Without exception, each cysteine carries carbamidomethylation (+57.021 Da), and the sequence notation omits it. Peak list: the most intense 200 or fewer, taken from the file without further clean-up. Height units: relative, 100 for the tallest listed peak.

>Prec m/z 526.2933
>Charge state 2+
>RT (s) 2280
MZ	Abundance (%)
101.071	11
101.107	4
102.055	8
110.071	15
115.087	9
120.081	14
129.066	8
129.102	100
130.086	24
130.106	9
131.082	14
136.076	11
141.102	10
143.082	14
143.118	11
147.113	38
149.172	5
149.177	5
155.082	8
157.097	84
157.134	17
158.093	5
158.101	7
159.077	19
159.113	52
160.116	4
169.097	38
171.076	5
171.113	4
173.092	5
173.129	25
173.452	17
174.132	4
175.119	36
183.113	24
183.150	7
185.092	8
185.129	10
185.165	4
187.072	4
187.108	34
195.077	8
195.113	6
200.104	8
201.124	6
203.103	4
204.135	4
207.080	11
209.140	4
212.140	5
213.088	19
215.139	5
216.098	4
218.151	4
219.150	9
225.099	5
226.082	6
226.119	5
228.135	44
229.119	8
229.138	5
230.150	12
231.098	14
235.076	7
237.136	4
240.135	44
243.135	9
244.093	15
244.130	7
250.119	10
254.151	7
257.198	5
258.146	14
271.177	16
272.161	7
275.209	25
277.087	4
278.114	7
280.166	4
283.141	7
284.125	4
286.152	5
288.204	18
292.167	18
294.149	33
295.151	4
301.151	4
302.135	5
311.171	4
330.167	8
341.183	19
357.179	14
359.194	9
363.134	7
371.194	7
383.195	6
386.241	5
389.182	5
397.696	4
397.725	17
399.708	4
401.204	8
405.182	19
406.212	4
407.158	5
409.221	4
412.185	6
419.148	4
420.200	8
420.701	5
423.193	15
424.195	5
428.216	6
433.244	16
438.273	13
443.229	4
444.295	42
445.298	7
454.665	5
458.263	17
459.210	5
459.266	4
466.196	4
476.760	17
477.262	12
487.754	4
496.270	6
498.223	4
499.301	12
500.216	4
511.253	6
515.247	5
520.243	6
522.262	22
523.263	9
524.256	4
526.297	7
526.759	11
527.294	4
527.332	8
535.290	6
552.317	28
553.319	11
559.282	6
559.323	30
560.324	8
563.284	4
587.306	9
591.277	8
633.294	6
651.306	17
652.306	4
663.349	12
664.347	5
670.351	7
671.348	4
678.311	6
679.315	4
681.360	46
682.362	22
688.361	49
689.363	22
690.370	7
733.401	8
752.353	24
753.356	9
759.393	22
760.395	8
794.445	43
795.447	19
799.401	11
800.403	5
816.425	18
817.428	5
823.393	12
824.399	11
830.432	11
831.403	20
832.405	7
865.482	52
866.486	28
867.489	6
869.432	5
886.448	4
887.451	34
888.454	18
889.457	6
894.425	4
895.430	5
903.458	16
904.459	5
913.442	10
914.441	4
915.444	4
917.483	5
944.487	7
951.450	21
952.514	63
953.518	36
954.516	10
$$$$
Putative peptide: VSALENYKK
How sure: 0.99
Mods: none
Mass error: +1.0 ppm
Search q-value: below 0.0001
Protein match: Tetratricopeptide repeat protein (HMPREF0397_0523, D5RBD8)
Location: 44-52
Stretches of unproven order: none
Fragment assignments: 101.107 Imm-K | 102.055 Imm-E | 129.102 y1-18 | 130.086 y1-17 | 130.106 y1-18 isotope | 136.076 Imm-Y | 147.113 y1 | 159.113 a2 | 160.116 a2 isotope | 169.097 b2-18 | 187.108 b2 | 230.150 a3 | 240.135 b3-18 | 254.151 SAL-18 internal | 257.198 y2-18 | 258.146 b3 | 272.161 SAL internal | 275.209 y2 | 341.183 y5^2 | 357.179 LEN internal | 397.725 y6^2 | 401.204 SALE internal | 406.212 NYK internal | 407.158 ENY internal | 428.216 ALEN internal | 433.244 y7^2 | 438.273 y3 | 476.760 y8^2 | 477.262 y8^2 isotope | 520.243 LENY internal | 526.297 precursor^2 | 535.290 y4-17 | 552.317 y4 | 553.319 y4 isotope | 663.349 y5-18 | 664.347 y5-18 isotope | 681.360 y5 | 682.362 y5 isotope | 794.445 y6 | 795.447 y6 isotope | 865.482 y7 | 866.486 y7 isotope | 867.489 y7 2nd isotope | 952.514 y8 | 953.518 y8 isotope | 954.516 y8 2nd isotope
Probably mixed in: VGAATEVEM(ox)K (2+), giving 157.097 b2 | 228.135 b3 | 294.149 y2 | 423.193 y3 | 522.262 y4 | 651.306 y5 | 752.353 y6 | 823.393 y7 | 894.425 y8 | 951.450 y9

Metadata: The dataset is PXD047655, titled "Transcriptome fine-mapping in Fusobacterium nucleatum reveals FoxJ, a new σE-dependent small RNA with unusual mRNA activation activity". The sample originates from Fusobacterium nucleatum subsp. nucleatum ATCC 23726. Experimental condition: strain: ATCC 23726; material: cells; genome: NZ_CP028109.1. The protein sample was treated with trypsin for digestion. Fragmentation by HCD; spectra measured on Orbitrap Fusion.